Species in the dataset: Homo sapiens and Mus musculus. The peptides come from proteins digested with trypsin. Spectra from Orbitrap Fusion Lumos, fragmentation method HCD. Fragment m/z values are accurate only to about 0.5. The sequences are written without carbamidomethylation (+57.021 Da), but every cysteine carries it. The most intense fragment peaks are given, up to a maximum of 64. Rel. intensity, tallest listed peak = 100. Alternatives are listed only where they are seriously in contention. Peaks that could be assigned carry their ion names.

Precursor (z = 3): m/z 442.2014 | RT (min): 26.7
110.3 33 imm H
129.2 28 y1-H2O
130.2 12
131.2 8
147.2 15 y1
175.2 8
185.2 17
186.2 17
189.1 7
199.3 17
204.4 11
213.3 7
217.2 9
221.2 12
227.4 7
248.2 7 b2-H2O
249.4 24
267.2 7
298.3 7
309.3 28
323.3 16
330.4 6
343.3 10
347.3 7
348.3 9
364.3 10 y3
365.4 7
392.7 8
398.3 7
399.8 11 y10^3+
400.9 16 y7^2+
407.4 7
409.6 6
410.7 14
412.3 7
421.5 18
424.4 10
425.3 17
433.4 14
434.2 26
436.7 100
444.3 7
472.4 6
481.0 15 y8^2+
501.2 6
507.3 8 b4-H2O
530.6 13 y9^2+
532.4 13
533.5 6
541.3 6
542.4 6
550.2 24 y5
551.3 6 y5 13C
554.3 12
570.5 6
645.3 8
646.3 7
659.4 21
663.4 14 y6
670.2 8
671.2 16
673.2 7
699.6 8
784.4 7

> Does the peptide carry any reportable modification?
Modifications to report: none.

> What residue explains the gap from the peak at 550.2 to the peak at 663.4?
Gap: 113.2 | Match: leucine or isoleucine (L/I) | Residue mass: 113.1

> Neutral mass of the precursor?
1323.582 Da = 3 × (m/z − 1.00728).

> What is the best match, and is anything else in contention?
1. QHVCHIEGCGK	99%

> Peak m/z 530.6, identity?
The ion observed at m/z 530.6 is y9^2+. It represents the last 9 residues (VCHIEGCGK), charge 2+.

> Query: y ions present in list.
y1, y3, y5, y6, y7, y8, y9 and y10.

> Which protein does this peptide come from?
Transcription factor Sp4 (Sp4, Q62445, Mus musculus), residues 644 to 654.